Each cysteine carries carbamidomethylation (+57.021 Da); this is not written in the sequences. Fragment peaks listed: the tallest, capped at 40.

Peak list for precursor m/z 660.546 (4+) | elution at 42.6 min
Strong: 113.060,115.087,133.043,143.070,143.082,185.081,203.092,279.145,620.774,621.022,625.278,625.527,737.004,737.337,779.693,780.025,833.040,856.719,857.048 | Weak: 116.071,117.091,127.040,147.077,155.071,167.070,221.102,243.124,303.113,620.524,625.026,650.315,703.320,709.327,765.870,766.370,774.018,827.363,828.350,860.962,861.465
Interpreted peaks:
| m/z | ion |
|---|---|
| 116.071 | y1 +P |
| 709.327 | y11^2+ |
| 765.870 | y12^2+ +L |
| 703.320 | y16^3+ |
| 737.004 | y17^3+ +T |
| 779.693 | y18^3+ +Q |
| 833.040 | y19^3+ +C |
| 625.026 | y19^4+ |
| 856.719 | y20^3+ +A |
| 143.082 | b2 +AA |
| 303.113 | b3 +C |
| 115.087 | a2 |
| 133.043 | immonium C(cam) |
| 625.278 | y19^4+ 13C |
| 625.527 | y19^4+ 13C2 |
| 737.337 | y17^3+ 13C |
| 766.370 | y12^2+ 13C |
| 780.025 | y18^3+ 13C |
| 857.048 | y20^3+ 13C |
Top candidate: AACQTCRCTLGRWVCTERPCP (prob. 90%)
Modifications: only the fixed ones | Monoisotopic mass: 2638.1444 Da | Intensity explained: 60% | Bonds covered: 8 of 20 | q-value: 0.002 | Source protein: Mucin-6 (MUC6, Q6W4X9) | Species: Homo sapiens

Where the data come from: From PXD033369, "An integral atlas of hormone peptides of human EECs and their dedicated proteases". This sample is of Homo sapiens origin. Sample conditions: genotype: wild type. Measurement was carried out with no protease digestion. Instrument used: Orbitrap Exploris 480.